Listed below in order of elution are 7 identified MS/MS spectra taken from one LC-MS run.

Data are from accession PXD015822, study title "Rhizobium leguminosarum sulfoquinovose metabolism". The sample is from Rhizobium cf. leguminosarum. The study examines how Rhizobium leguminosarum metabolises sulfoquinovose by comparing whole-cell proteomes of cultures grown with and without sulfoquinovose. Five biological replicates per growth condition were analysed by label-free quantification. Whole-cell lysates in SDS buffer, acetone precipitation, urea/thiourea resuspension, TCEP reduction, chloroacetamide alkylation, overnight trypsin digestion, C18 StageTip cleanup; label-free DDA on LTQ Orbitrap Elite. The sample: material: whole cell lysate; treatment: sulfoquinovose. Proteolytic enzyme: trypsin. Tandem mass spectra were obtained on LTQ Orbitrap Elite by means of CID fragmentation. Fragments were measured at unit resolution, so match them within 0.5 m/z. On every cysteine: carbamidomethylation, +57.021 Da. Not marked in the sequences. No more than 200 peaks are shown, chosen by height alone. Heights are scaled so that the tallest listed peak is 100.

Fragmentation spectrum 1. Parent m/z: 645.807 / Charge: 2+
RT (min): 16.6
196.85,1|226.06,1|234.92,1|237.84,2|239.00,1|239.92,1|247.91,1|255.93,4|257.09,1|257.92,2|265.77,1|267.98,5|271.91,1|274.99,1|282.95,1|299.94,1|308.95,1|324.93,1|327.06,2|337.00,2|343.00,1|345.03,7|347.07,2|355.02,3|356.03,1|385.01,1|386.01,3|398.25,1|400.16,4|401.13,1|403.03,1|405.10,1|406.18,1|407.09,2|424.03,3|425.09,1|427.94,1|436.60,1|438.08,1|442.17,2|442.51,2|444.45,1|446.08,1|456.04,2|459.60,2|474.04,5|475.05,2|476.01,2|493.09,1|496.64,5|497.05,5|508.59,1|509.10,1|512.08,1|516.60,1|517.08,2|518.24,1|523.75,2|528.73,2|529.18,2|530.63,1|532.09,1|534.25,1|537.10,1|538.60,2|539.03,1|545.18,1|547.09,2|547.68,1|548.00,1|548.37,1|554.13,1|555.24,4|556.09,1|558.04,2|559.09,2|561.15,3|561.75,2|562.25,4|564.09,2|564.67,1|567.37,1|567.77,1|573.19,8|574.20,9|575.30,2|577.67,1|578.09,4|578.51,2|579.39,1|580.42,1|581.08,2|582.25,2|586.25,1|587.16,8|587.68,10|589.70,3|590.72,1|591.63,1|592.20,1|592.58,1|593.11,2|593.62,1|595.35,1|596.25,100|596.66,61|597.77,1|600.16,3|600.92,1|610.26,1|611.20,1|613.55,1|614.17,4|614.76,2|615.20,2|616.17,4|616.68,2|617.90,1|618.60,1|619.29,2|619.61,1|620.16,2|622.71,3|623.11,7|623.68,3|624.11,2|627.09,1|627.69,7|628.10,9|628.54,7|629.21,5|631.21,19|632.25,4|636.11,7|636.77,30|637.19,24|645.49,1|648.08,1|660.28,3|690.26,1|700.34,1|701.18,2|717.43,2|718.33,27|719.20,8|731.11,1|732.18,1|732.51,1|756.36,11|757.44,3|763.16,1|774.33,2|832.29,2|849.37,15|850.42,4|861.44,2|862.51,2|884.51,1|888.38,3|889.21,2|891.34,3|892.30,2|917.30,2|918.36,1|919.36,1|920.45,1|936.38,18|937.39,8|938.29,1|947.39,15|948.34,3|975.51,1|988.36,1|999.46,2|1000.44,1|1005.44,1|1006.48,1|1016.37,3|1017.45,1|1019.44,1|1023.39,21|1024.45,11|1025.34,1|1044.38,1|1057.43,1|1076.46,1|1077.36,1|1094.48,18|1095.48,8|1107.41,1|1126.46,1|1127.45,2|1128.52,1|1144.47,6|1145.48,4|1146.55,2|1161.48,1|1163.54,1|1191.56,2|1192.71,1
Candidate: VPASSMSGGNQQK
Posterior probability: 0.99
Competing matches: -
Formula: C51H87N17O20S
Monoisotopic mass: 1289.6034 Da
Bond coverage: 12 of 12
What each peak is:
- 327.06: a4
- 517.08: y4
- 555.24: b6-H2O
- 556.09: b6-H2O 13C
- 573.19: b6
- 574.20: y5
- 575.30: y5 13C
- 596.25: y12++
- 614.17: y6-NH3
- 631.21: y6
- 636.77: precursor-H2O++
- 660.28: b7
- 701.18: y7-NH3
- 718.33: y7
- 719.20: y7 13C
- 756.36: b9-H2O
- 757.44: b9-H2O 13C
- 849.37: y8
- 850.42: y8 13C
- 888.38: b10
- 889.21: b10 13C
- 936.38: y9
- 937.39: y9 13C
- 1016.37: b11
- 1017.45: b11 13C
- 1023.39: y10
- 1024.45: y10 13C
- 1094.48: y11
- 1095.48: y11 13C
- 1127.45: b12-NH3
- 1128.52: b12-NH3 13C
- 1144.47: b12
- 1145.48: b12 13C
- 1191.56: y12
- 1192.71: y12 13C

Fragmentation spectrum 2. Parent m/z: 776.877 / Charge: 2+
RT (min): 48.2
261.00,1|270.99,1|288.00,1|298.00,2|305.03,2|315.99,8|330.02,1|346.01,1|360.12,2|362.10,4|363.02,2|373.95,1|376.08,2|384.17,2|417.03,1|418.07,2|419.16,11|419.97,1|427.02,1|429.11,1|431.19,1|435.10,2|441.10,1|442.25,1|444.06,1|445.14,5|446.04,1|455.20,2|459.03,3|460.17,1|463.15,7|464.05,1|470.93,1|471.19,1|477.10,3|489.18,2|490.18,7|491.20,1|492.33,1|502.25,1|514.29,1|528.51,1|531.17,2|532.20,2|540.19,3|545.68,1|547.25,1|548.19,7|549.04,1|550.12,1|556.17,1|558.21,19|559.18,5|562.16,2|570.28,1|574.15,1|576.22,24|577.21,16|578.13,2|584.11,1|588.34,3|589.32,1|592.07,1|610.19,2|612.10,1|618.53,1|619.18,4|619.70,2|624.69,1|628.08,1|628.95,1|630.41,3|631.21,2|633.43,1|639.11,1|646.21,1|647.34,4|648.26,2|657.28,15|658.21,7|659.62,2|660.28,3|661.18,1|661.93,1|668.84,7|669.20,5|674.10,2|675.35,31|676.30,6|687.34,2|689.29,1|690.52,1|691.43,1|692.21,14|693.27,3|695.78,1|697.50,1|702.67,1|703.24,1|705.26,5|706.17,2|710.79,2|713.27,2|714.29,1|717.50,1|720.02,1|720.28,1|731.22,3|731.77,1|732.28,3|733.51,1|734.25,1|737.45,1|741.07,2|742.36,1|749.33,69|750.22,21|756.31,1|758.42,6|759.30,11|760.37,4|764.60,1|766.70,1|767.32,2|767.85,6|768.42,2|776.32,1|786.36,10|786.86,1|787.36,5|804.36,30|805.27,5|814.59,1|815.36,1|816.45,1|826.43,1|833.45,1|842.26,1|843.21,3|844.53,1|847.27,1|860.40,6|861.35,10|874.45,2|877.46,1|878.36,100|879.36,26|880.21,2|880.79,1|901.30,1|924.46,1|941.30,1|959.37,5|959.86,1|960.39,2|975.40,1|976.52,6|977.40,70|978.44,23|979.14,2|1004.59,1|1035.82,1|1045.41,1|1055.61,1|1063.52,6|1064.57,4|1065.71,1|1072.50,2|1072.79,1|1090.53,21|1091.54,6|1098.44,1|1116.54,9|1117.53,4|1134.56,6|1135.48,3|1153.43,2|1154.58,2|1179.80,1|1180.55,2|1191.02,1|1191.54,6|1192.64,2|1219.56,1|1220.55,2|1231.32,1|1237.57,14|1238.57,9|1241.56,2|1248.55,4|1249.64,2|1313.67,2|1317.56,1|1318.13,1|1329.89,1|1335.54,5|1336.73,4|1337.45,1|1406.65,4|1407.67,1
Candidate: SEVFLVEGDSAGGSAK
Posterior probability: 0.99
Competing matches: -
Formula: C66H105N17O26
Monoisotopic mass: 1551.7417 Da
Bond coverage: 13 of 15
What each peak is:
- 362.10: y4
- 419.16: y5
- 419.97: y5 13C
- 445.14: b4-H2O
- 446.04: b4-H2O 13C
- 463.15: b4
- 464.05: b4 13C
- 490.18: y6
- 491.20: y6 13C
- 548.19: a5
- 558.21: b5-H2O
- 576.22: b5
- 577.21: y7
- 578.13: y7 13C
- 647.34: a6
- 657.28: b6-H2O
- 658.21: b6-H2O 13C
- 675.35: b6
- 676.30: b6 13C
- 692.21: y8
- 693.27: y8 13C
- 731.22: y9-H2O
- 749.33: y9
- 750.22: y9 13C
- 767.85: precursor-H2O++
- 786.36: b7-H2O
- 804.36: b7
- 805.27: b7 13C
- 860.40: y10-H2O
- 861.35: b8
- 878.36: y10
- 879.36: y10 13C
- 976.52: b9
- 977.40: y11
- 978.44: y11 13C
- 1063.52: b10
- 1064.57: b10 13C
- 1072.50: y12-H2O
- 1090.53: y12
- 1091.54: y12 13C
- 1116.54: b11-H2O
- 1117.53: b11-H2O 13C
- 1134.56: b11
- 1135.48: b11 13C
- 1191.54: b12
- 1192.64: b12 13C
- 1237.57: y13
- 1238.57: y13 13C
- 1248.55: b13
- 1249.64: b13 13C
- 1335.54: b14
- 1406.65: b15
- 1407.67: b15 13C

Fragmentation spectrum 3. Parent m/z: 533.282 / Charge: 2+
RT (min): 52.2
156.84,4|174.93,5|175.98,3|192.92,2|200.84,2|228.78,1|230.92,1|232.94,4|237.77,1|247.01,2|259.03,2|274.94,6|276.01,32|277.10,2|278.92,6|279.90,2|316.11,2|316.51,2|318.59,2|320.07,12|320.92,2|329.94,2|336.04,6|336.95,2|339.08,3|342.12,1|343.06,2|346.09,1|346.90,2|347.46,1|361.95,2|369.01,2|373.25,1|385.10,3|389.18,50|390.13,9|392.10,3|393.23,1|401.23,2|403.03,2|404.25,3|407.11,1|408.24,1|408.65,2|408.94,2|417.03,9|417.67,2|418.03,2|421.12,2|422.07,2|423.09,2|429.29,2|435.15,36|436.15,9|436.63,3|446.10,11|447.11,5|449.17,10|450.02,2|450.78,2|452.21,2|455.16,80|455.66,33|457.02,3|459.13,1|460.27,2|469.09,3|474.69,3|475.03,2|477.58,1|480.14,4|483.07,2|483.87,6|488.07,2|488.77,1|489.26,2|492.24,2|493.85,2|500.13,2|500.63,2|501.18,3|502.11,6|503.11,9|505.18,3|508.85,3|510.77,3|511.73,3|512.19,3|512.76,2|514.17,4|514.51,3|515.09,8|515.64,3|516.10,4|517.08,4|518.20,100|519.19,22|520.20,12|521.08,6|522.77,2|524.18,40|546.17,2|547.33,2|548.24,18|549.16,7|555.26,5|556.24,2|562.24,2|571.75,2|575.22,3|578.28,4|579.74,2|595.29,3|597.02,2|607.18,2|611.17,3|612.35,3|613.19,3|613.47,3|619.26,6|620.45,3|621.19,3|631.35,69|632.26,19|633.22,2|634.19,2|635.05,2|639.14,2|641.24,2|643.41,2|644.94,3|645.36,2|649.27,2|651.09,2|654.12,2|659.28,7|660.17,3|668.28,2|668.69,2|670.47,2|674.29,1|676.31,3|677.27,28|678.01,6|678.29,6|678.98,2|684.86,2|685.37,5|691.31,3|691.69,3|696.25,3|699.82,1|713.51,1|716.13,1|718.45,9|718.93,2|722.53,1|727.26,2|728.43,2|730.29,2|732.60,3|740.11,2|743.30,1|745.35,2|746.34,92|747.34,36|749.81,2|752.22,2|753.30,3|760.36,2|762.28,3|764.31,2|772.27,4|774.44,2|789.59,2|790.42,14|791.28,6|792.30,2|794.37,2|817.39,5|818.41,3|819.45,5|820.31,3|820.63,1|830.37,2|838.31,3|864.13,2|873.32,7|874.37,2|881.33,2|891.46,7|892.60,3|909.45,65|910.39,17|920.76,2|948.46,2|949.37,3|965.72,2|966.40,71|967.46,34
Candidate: VGYDLELTR
Posterior probability: 0.99
Competing matches: -
Formula: C47H76N12O16
Monoisotopic mass: 1064.5502 Da
Bond coverage: 7 of 8
What each peak is:
- 276.01: y2
- 320.07: b3
- 389.18: y3
- 390.13: y3 13C
- 417.03: b4-H2O
- 435.15: b4
- 436.15: b4 13C
- 455.16: y7++
- 501.18: y4-NH3
- 518.20: y4
- 519.19: y4 13C
- 524.18: precursor-H2O++
- 548.24: b5
- 549.16: b5 13C
- 631.35: y5
- 632.26: y5 13C
- 659.28: b6-H2O
- 660.17: b6-H2O 13C
- 677.27: b6
- 746.34: y6
- 747.34: y6 13C
- 790.42: b7
- 791.28: b7 13C
- 909.45: y7
- 910.39: y7 13C
- 949.37: y8-NH3
- 966.40: y8
- 967.46: y8 13C

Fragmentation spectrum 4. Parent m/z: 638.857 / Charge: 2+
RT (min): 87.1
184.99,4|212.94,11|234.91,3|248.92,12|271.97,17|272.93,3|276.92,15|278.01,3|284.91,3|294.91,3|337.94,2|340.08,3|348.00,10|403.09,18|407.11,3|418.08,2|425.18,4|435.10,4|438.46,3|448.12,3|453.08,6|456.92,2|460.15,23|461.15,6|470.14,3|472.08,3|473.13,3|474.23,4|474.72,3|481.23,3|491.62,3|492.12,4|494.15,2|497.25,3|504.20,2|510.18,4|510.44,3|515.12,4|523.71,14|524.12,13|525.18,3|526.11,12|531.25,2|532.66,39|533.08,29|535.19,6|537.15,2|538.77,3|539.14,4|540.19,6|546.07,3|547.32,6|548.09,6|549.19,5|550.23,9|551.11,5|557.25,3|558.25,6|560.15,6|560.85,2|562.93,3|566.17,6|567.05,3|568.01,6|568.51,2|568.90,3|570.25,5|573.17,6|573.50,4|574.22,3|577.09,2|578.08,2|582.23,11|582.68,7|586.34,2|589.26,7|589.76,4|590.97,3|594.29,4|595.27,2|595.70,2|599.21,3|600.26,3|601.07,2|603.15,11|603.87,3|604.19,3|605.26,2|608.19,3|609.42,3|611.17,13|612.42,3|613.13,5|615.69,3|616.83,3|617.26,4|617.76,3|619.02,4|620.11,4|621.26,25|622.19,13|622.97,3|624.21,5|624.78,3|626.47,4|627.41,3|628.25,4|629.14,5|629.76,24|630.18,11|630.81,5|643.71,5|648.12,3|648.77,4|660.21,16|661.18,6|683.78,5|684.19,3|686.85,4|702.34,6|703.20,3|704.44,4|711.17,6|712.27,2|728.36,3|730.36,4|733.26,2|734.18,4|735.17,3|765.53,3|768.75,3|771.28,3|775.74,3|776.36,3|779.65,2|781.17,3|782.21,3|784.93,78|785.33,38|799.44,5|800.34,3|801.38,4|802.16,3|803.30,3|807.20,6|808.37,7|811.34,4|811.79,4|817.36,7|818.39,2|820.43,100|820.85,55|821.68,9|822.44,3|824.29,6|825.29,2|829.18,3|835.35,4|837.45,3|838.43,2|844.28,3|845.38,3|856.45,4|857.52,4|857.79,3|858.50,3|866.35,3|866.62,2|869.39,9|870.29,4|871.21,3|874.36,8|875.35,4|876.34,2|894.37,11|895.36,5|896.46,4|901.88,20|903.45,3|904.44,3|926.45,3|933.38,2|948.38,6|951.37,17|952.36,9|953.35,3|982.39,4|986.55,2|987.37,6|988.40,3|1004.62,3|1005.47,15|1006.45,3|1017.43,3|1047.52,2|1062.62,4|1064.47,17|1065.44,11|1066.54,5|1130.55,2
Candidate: LVLGSFSIGMPR
Posterior probability: 0.99
Competing matches: -
Formula: C58H97N15O15S
Monoisotopic mass: 1275.7009 Da
Bond coverage: 8 of 11
What each peak is:
- 212.94: b2
- 271.97: y2
- 403.09: y3
- 460.15: y4
- 461.15: y4 13C
- 523.71: y10-H2O++
- 532.66: y10++
- 582.23: y11++
- 617.26: b6
- 629.76: precursor-H2O++
- 660.21: y6
- 661.18: y6 13C
- 817.36: b8
- 818.39: b8 13C
- 856.45: b9-H2O
- 874.36: b9
- 875.35: b9 13C
- 894.37: y8
- 895.36: y8 13C
- 933.38: y9-H2O
- 951.37: y9
- 952.36: y9 13C
- 1005.47: b10
- 1006.45: b10 13C
- 1064.47: y10
- 1065.44: y10 13C

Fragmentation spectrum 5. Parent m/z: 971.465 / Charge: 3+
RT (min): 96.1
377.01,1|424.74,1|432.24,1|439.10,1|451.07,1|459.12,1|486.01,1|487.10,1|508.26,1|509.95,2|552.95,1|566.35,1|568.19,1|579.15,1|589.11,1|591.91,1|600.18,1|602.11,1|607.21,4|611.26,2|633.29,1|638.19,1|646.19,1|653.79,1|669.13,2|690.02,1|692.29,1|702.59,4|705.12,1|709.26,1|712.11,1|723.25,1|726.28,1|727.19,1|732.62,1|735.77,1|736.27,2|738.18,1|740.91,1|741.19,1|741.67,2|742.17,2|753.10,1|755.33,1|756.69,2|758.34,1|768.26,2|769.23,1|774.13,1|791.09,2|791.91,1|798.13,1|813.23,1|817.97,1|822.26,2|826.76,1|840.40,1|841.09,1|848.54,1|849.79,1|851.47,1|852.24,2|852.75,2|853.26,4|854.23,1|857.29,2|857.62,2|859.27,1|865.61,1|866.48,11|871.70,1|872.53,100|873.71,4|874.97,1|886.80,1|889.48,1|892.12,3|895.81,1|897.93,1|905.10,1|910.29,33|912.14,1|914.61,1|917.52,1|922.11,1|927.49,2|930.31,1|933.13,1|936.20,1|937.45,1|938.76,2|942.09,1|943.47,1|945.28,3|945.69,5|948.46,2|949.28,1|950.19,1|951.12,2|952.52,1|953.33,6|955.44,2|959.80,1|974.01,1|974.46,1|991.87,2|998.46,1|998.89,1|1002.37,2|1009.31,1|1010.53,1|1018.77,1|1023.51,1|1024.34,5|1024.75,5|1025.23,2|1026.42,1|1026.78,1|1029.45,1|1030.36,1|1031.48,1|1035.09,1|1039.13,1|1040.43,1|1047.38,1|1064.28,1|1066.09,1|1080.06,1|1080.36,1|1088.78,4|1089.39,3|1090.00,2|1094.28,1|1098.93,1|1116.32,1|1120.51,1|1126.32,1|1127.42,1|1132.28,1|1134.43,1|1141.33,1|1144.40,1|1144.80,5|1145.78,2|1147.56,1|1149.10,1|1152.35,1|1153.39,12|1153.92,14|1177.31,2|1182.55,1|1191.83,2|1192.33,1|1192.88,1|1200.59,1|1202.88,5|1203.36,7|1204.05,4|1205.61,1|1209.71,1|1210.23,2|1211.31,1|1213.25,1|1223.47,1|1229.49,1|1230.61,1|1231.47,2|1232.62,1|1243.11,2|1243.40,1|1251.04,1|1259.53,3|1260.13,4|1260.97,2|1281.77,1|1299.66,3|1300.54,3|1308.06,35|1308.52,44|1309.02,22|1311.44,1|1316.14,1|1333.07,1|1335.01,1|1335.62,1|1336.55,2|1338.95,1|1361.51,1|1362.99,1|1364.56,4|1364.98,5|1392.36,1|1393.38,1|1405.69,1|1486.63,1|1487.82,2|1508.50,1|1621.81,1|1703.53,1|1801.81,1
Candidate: AILPLVEETGADGIELNFGCPHGMSER
Posterior probability: 0.99
Competing matches: -
Formula: C125H198N34O42S2
Monoisotopic mass: 2911.3844 Da
Bond coverage: 7 of 26
What each peak is:
- 866.48: y24-H2O+++
- 872.53: y24+++
- 910.29: y16++ or y25+++
- 945.69: y17++
- 1024.34: y19++
- 1153.92: y21++
- 1203.36: y22++
- 1259.53: y23++
- 1308.52: y24++
- 1364.98: y25++

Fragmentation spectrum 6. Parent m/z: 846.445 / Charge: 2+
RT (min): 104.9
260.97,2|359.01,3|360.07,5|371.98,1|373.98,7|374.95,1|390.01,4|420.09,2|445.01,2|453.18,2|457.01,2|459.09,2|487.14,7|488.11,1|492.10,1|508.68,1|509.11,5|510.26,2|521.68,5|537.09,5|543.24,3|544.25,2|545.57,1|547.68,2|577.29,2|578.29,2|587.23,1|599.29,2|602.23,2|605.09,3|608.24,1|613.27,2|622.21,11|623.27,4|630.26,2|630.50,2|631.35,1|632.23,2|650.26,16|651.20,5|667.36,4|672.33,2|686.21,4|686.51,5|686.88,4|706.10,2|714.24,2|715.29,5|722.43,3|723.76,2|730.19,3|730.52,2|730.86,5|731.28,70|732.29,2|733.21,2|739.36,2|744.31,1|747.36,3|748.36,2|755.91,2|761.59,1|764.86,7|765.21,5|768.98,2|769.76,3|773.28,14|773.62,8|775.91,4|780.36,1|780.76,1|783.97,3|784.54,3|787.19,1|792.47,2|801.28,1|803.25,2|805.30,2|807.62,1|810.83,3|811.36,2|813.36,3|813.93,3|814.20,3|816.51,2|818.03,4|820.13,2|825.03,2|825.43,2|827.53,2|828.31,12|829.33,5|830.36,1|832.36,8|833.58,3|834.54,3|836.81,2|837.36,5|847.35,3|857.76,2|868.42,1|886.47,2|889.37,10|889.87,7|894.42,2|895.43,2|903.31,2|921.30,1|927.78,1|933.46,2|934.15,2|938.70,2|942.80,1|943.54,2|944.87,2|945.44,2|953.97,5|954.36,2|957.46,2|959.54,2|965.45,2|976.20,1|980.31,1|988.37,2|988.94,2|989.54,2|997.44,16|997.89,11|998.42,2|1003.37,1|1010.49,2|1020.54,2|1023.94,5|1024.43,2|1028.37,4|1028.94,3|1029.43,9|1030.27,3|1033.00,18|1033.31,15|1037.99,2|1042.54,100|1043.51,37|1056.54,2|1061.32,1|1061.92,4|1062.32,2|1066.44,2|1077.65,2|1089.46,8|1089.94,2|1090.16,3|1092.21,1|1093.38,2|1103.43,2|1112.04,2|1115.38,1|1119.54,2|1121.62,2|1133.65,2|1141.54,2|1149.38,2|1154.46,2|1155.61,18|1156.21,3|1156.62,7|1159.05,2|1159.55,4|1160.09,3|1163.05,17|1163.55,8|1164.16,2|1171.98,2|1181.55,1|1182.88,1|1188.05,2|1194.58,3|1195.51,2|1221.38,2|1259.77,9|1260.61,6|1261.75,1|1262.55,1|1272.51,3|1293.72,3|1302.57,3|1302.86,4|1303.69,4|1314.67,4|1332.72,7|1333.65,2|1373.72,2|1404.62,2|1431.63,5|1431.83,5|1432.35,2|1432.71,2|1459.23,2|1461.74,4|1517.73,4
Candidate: YPEFLPLCEALAIR
Posterior probability: 0.99
Competing matches: -
Formula: C79H122N18O21S
Monoisotopic mass: 1690.8753 Da
Bond coverage: 9 of 13
What each peak is:
- 390.01: b3
- 509.11: a4
- 537.09: b4
- 543.24: y5
- 622.21: a5
- 650.26: b5
- 651.20: b5 13C
- 672.33: y6
- 747.36: b6
- 748.36: b6 13C
- 945.44: y8
- 1042.54: y9
- 1043.51: y9 13C
- 1155.61: y10
- 1404.62: b12
- 1431.83: y12
- 1517.73: b13

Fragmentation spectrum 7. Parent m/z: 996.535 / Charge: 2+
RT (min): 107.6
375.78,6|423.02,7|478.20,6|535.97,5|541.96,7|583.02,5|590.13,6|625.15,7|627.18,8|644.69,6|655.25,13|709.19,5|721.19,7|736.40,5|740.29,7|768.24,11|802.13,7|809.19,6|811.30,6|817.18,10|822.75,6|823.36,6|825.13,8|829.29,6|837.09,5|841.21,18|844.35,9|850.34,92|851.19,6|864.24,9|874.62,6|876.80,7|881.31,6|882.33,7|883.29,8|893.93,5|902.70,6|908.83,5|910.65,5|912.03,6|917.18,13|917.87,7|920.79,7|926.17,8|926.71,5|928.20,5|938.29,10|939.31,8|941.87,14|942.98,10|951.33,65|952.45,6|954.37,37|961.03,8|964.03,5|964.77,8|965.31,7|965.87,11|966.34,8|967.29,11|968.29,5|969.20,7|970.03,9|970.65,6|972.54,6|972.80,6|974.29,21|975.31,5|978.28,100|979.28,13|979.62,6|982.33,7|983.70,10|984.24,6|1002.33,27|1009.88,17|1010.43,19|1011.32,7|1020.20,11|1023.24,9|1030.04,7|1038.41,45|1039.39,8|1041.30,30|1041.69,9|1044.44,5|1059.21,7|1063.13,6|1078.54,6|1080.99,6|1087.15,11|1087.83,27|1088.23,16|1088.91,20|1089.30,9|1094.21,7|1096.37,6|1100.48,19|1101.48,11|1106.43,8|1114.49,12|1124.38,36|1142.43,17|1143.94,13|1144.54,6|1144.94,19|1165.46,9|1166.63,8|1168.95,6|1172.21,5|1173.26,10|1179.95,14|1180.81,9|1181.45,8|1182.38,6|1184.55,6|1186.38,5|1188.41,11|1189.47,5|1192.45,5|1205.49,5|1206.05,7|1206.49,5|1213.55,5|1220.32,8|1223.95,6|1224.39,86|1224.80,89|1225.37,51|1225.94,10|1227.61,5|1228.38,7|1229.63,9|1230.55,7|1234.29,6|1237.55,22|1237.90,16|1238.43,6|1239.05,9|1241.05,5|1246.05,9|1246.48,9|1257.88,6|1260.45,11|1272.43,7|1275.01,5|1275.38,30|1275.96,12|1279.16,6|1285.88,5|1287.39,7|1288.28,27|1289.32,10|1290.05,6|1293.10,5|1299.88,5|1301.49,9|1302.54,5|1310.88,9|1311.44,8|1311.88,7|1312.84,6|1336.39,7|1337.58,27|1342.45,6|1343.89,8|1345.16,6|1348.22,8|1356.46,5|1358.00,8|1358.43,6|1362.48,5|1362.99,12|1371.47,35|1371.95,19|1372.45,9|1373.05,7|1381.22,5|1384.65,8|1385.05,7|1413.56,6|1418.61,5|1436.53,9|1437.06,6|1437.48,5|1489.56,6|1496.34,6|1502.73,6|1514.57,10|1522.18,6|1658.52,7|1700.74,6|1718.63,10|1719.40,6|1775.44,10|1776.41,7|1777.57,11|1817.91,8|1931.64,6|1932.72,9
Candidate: LAEEIVIWSTPQFGFVR
Posterior probability: 0.99
Competing matches: -
Formula: C95H142N22O25
Monoisotopic mass: 1991.0516 Da
Bond coverage: 10 of 16
What each peak is:
- 478.20: y4
- 625.15: y5
- 627.18: a6
- 655.25: b6
- 740.29: a7
- 768.24: b7
- 850.34: y7
- 851.19: y7 13C
- 951.33: y8
- 952.45: y8 13C
- 954.37: b8
- 1038.41: y9
- 1039.39: y9 13C
- 1041.30: b9
- 1114.49: a10
- 1124.38: b10-H2O
- 1142.43: b10
- 1224.39: y10
- 1337.58: y11
- 1418.61: y12-H2O
- 1436.53: y12
- 1514.57: b13
- 1700.74: b15-H2O
- 1718.63: b15
- 1817.91: b16